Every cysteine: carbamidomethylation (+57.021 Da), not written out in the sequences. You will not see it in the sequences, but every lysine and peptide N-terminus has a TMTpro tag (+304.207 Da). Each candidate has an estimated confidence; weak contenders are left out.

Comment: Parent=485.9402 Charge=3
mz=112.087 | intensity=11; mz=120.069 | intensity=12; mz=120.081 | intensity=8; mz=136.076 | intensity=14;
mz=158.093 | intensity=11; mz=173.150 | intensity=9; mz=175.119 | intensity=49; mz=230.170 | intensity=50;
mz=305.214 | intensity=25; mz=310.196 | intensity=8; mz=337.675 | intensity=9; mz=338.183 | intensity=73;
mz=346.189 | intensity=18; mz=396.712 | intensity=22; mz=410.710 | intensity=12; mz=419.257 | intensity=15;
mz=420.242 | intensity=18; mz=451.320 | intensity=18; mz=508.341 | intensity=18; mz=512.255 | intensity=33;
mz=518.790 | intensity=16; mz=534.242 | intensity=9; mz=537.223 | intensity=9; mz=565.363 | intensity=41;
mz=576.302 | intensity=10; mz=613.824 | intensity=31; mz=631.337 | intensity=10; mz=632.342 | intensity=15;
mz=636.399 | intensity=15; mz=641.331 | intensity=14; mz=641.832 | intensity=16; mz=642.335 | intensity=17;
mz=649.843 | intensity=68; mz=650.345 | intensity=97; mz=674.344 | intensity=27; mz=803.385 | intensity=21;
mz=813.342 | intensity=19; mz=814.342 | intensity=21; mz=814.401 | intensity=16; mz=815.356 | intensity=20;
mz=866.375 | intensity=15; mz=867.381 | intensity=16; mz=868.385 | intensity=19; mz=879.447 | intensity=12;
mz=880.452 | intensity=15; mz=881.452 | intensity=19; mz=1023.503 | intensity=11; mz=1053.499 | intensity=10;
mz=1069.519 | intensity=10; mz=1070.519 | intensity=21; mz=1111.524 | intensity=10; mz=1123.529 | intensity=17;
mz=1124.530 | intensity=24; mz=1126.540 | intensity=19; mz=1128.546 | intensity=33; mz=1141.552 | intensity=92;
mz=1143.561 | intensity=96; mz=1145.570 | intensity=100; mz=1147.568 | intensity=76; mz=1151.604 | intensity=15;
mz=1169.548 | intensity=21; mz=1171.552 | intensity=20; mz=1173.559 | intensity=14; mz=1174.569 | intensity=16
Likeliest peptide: DRDEAGGK - 90%
Mods: only the fixed ones | Molecular formula: C48[13C]14H104N14[15N]4O21 | Calculated monoisotopic mass: 1454.7975 Da | Precursor error: +0.9 ppm | Bond coverage: 6 of 7 | Protein: Leiomodin-1 (LMOD1, P29536)
Interpreted peaks:
mz=112.087 | intensity=11 | id=immonium R-17; mz=120.069 | intensity=12 | id=?; mz=120.081 | intensity=8 | id=?; mz=136.076 | intensity=14 | id=?;
mz=158.093 | intensity=11 | id=?; mz=173.150 | intensity=9 | id=?; mz=175.119 | intensity=49 | id=?; mz=230.170 | intensity=50 | id=?;
mz=305.214 | intensity=25 | id=tag ion; mz=310.196 | intensity=8 | id=?; mz=337.675 | intensity=9 | id=b3-17(2+); mz=338.183 | intensity=73 | id=?;
mz=346.189 | intensity=18 | id=b3(2+); mz=396.712 | intensity=22 | id=?; mz=410.710 | intensity=12 | id=b4(2+); mz=419.257 | intensity=15 | id=?;
mz=420.242 | intensity=18 | id=b1; mz=451.320 | intensity=18 | id=y1; mz=508.341 | intensity=18 | id=y2; mz=512.255 | intensity=33 | id=?;
mz=518.790 | intensity=16 | id=y7(2+); mz=534.242 | intensity=9 | id=?; mz=537.223 | intensity=9 | id=?; mz=565.363 | intensity=41 | id=y3;
mz=576.302 | intensity=10 | id=?; mz=613.824 | intensity=31 | id=?; mz=631.337 | intensity=10 | id=?; mz=632.342 | intensity=15 | id=?;
mz=636.399 | intensity=15 | id=y4; mz=641.331 | intensity=14 | id=?; mz=641.832 | intensity=16 | id=?; mz=642.335 | intensity=17 | id=?;
mz=649.843 | intensity=68 | id=?; mz=650.345 | intensity=97 | id=?; mz=674.344 | intensity=27 | id=b3-17; mz=803.385 | intensity=21 | id=b4-17;
mz=813.342 | intensity=19 | id=?; mz=814.342 | intensity=21 | id=?; mz=814.401 | intensity=16 | id=?; mz=815.356 | intensity=20 | id=?;
mz=866.375 | intensity=15 | id=?; mz=867.381 | intensity=16 | id=?; mz=868.385 | intensity=19 | id=?; mz=879.447 | intensity=12 | id=?;
mz=880.452 | intensity=15 | id=?; mz=881.452 | intensity=19 | id=?; mz=1023.503 | intensity=11 | id=?; mz=1053.499 | intensity=10 | id=?;
mz=1069.519 | intensity=10 | id=?; mz=1070.519 | intensity=21 | id=?; mz=1111.524 | intensity=10 | id=?; mz=1123.529 | intensity=17 | id=?;
mz=1124.530 | intensity=24 | id=?; mz=1126.540 | intensity=19 | id=?; mz=1128.546 | intensity=33 | id=?; mz=1141.552 | intensity=92 | id=?;
mz=1143.561 | intensity=96 | id=?; mz=1145.570 | intensity=100 | id=?; mz=1147.568 | intensity=76 | id=?; mz=1151.604 | intensity=15 | id=?;
mz=1169.548 | intensity=21 | id=?; mz=1171.552 | intensity=20 | id=?; mz=1173.559 | intensity=14 | id=?; mz=1174.569 | intensity=16 | id=?

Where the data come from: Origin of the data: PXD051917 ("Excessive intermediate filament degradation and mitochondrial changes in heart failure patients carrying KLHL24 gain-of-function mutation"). The analysed material came from Homo sapiens. The peptides result from digestion with trypsin. Measured on Orbitrap Exploris 480 (HCD).